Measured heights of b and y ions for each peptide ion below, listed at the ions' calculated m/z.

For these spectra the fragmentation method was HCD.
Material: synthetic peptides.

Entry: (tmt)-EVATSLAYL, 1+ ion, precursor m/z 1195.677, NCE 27
359.213 <11> = b1,
458.281 <18> = b2,
529.318 <24> = b3,
630.366 <24> = b4,
717.398 <33> = b5,
830.482 <52> = b6,
901.519 <100> = b7,
1064.583 <55> = b8

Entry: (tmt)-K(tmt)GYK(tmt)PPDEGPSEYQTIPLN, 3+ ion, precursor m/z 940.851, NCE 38
133.061 <3> = y1,
246.145 <19> = y2,
294.218 <2> = b1++,
322.728 <1> = b2++,
343.198 <100> = y3,
404.260 <2> = b3++,
456.282 <4> = y4,
582.889 <51> = b4++,
587.428 <20> = b1,
631.415 <5> = b5++,
644.450 <5> = b2,
737.455 <94> = b7++,
801.977 <27> = b8++,
807.513 <9> = b3,
830.487 <20> = b9++,
879.014 <2> = b10++,
922.530 <10> = b11++,
987.051 <40> = b12++,
1068.583 <16> = b13++,
1132.612 <13> = b14++,
1164.771 <25> = b4,
1183.136 <4> = b15++,
1473.903 <3> = b7

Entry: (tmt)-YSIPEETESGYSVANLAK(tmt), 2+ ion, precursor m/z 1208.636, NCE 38
376.276 <35> = y1,
393.234 <33> = b1,
447.313 <22> = y2,
480.266 <100> = b2,
560.397 <9> = y3,
593.350 <45> = b3,
674.440 <13> = y4,
745.477 <16> = y5,
819.445 <5> = b5,
844.545 <5> = y6,
931.577 <10> = y7,
948.488 <5> = b6,
1049.535 <3> = b7,
1094.641 <3> = y8,
1151.662 <3> = y9,
1238.694 <4> = y10,
1823.922 <3> = y15

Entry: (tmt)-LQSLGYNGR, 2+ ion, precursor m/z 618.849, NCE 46
175.119 <99> = y1,
232.140 <30> = y2,
343.254 <85> = b1,
346.183 <15> = y3,
471.313 <91> = b2,
509.247 <13> = y4,
558.345 <100> = b3,
566.268 <22> = y5,
671.429 <33> = b4,
679.352 <15> = y6,
728.450 <69> = b5,
766.384 <20> = y7,
891.514 <7> = b6,
894.443 <19> = y8,
1062.578 <15> = b8

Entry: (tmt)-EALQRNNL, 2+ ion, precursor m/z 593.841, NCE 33
246.145 <10> = y2,
359.213 <61> = b1,
360.188 <7> = y3,
414.250 <91> = b5++,
430.250 <40> = b2,
471.272 <44> = b6++,
516.289 <11> = y4,
528.293 <100> = b7++,
543.334 <85> = b3,
644.347 <17> = y5,
671.393 <64> = b4,
757.432 <24> = y6,
828.469 <70> = y7

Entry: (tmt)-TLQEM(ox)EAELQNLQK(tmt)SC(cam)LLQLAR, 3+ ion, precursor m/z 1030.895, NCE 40
175.119 <73> = y1,
246.156 <19> = y2,
331.218 <100> = b1,
359.240 <20> = y3,
444.302 <73> = b2,
487.299 <25> = y4,
572.361 <90> = b3,
600.383 <23> = y5,
659.397 <13> = y9++,
701.403 <85> = b4,
713.467 <19> = y6,
723.427 <15> = y10++,
779.969 <15> = y11++,
836.990 <14> = y12++,
848.439 <9> = b5,
873.497 <25> = y7,
901.019 <12> = y13++,
957.561 <27> = y14++,
960.530 <72> = y8,
977.481 <12> = b6,
1022.083 <9> = y15++,
1048.518 <10> = b7,
1057.601 <16> = y16++,
1122.123 <9> = y17++,
1177.561 <19> = b8,
1317.787 <26> = y9,
1418.703 <4> = b10,
1445.846 <25> = y10,
1558.930 <11> = y11,
1672.973 <14> = y12,
1801.031 <6> = y13

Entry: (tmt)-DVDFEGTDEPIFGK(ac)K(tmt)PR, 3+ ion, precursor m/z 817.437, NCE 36
175.119 <11> = y1,
272.172 <24> = y2,
315.218 <2> = y3++,
345.197 <48> = b1,
400.271 <3> = y4++,
428.782 <8> = y5++,
444.266 <20> = b2,
502.316 <19> = y6++,
558.858 <4> = y7++,
559.292 <100> = b3,
607.385 <91> = y8++,
629.430 <8> = y3,
671.906 <35> = y9++,
706.361 <42> = b4,
729.419 <5> = y10++,
779.943 <3> = y11++,
799.535 <5> = y4,
808.454 <11> = y12++,
835.404 <46> = b5,
856.557 <36> = y5,
872.975 <2> = y13++,
892.425 <20> = b6,
946.509 <9> = y14++,
993.473 <7> = b7,
1003.625 <44> = y6,
1004.023 <4> = y15++,
1053.557 <3> = y16++,
1108.500 <52> = b8,
1116.709 <12> = y7,
1138.596 <4> = b16++,
1213.762 <40> = y8,
1237.542 <28> = b9,
1342.804 <8> = y9,
1457.831 <5> = y10,
1615.901 <2> = y12